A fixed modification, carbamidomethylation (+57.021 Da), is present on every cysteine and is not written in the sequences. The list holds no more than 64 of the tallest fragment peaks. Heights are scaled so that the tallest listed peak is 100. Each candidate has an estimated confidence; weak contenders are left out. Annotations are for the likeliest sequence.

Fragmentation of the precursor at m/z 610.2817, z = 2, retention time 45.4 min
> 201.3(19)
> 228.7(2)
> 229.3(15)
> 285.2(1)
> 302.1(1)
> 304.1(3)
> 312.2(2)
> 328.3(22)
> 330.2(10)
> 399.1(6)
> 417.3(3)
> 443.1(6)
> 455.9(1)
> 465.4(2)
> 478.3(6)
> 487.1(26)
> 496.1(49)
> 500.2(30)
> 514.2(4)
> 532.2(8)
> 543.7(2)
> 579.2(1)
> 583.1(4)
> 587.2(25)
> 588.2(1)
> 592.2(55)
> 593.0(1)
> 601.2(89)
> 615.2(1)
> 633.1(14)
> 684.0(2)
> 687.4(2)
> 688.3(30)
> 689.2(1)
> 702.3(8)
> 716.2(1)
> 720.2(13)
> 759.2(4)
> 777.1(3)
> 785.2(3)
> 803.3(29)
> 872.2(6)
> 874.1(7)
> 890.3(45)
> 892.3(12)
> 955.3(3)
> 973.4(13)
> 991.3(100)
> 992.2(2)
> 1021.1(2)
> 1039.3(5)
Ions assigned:
  991.3 y9
  601.2 parent-H2O^2+
  496.1 y9^2+
  890.3 y8
  688.3 y6
  500.2 y4
  803.3 y7
  487.1 y9-H2O^2+
  587.2 y5
  328.3 y2
  633.1 b6
  973.4 y9-H2O
  720.2 b7
  892.3 b9
  330.2 b3
  702.3 b7-H2O
  532.2 b5
  872.2 y8-H2O
  399.1 b4-H2O
  443.1 y3
  1039.3 b10
  514.2 b5-H2O
  759.2 b8-H2O
  777.1 b8
  785.2 y7-H2O
  417.3 b4
  992.2 y9 M+1
  615.2 b6-H2O
  588.2 y5 M+1
  302.1 a3
  689.2 y6 M+1
Candidates, best first:
#1 DITSDTSGDFR(+6.02) (99%)
Mods: a heavy SILAC label on R11; Formula: C43[13C]6H76N14O22; Calculated mass: 1218.5460 Da; Mass error: +2.3 ppm; Explained intensity: 81%; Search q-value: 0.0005; Protein's organism: Mus musculus; Order not shown by the fragments: D1-I2

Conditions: This one is from Mus musculus. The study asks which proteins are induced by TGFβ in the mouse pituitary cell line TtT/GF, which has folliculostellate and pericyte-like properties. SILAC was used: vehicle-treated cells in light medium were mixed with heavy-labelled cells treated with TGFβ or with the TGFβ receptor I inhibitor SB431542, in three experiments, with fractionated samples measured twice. Experimental condition: strain: TtT/GF; material: cultured cells; silac mix: vehicle (light) and SB431542 TGFβ receptor I inhibitor (heavy); fraction: fraction 1. The proteins were cleaved with trypsin. Source instrument: LTQ Orbitrap. Expect fragment mass errors of up to 0.5 m/z.